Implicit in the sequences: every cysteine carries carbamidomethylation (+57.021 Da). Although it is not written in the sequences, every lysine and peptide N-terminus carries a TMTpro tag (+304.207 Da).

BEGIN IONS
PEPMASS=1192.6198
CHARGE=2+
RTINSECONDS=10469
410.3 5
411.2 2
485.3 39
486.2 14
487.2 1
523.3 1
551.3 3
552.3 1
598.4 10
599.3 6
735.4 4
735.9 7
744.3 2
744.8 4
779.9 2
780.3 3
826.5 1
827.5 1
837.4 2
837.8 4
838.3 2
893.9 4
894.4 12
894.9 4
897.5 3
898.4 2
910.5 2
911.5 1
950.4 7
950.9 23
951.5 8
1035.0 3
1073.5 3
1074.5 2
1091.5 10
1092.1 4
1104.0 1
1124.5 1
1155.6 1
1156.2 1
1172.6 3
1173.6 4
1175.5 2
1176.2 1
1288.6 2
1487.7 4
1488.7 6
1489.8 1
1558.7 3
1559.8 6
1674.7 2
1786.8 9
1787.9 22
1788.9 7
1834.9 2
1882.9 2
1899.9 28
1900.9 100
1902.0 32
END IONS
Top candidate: M[+15.9949]VPDFYVDSIADLLPALQG
Probability correct: 90%
Modified residues: oxidation on M1
Error: -2.3 ppm
Intensity explained: 30%
Source protein: Glycerol-3-phosphate phosphatase (PGP, A6NDG6)
Residues: 303-321
Precursor neutral mass: 2383.225 Da
Order not shown by the fragments: M1-V2, P3-F5, D8-I10, D12-L13, P15-G19
Peak labels: [(485.3, "y5"), (1899.9, "b14"), (486.2, "y5 isotope"), (598.4, "y6"), (1786.8, "b13"), (735.4, "a4"), (1487.7, "b10"), (551.3, "b2"), (1172.6, "b7"), (897.5, "y9"), (1073.5, "b6"), (1558.7, "b11"), (910.5, "b5"), (1074.5, "b6 isotope"), (911.5, "b5 isotope"), (523.3, "a2"), (552.3, "b2 isotope"), (826.5, "y8")]

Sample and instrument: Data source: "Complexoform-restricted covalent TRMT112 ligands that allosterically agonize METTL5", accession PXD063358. Sampled organism(s): Homo sapiens. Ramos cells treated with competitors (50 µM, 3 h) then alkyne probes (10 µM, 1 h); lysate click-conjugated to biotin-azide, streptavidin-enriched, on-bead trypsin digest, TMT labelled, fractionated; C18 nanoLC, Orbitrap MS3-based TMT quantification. Sample conditions: strain: Ramos; material: cells; extract: streptavidin enrichment of probe-labelled proteins (protein-directed ABPP); method: TMT multiplex, MS3, Orbitrap; multiplexed conditions: DMSO or competitors FWG-1A, FWG-1B, FWG-2A, FWG-2B (50 µM, 3 h) followed by alkyne probes FWG-3A, FWG-3B, FWG-4A, FWG-4B (10 µM, 1 h); fraction: 08. Digestion: trypsin. Fragmentation mode: CID. Low-resolution MS/MS; allow 0.5 m/z on fragment masses.